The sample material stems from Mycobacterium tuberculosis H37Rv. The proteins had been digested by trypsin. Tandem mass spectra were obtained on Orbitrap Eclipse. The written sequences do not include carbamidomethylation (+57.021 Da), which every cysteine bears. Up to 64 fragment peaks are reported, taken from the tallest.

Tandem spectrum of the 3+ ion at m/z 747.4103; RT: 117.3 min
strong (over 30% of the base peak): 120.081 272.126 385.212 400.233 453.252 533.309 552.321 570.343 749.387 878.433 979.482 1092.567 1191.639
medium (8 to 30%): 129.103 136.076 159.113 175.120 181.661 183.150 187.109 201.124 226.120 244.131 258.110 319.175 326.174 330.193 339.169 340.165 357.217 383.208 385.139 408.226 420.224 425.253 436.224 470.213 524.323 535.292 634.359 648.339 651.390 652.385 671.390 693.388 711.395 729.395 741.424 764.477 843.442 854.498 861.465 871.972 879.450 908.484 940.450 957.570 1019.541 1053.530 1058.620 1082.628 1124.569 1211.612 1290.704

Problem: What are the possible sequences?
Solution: DGVIIPGANLVVITETDLTGSR - 99%

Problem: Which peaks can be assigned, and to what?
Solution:
* 272.13 = b3
* 979.48 = y9
* 1191.64 = y11
* 385.21 = b4
* 1092.57 = y10
* 749.39 = y7
* 453.25 = internal PGANL
* 552.32 = internal PGANLV
* 533.31 = y5
* 878.43 = y8
* 1290.70 = y12
* 175.12 = y1
* 340.17 = internal PGAN
* 244.13 = a3
* 648.34 = y6
* 693.39 = y13-H2O++
* 226.12 = internal PGA
* 420.22 = y4
* 634.36 = b7-H2O
* 741.42 = p-H2O+++
* 871.97 = y17++
* 319.18 = y3
* 357.22 = a4

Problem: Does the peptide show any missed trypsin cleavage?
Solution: None.